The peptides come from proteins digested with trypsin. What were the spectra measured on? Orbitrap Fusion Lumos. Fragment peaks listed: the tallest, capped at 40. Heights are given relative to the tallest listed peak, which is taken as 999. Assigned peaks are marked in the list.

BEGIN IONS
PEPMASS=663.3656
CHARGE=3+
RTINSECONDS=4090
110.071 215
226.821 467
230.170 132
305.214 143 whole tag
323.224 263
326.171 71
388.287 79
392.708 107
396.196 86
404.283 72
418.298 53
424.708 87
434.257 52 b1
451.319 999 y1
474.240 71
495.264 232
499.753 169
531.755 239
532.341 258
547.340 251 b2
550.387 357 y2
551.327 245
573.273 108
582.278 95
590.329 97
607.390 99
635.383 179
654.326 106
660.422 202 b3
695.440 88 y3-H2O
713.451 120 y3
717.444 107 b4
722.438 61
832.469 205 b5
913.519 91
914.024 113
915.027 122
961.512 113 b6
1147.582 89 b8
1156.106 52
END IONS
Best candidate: (tmtpro)-EILGDEADQYVK(tmtpro) 99%
Modified residues: a TMTpro tag on the N-terminus and a TMTpro tag on K12
Chemical formula: C76[13C]14H144N16[15N]4O29
Monoisotopic mass: 1987.0759 Da
Mass error: -0.5 ppm
Explained intensity: 41%
Bond coverage: 10 of 11
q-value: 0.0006
Observed mass: 1987.075 Da
Residues whose order the peaks leave open: A7-D8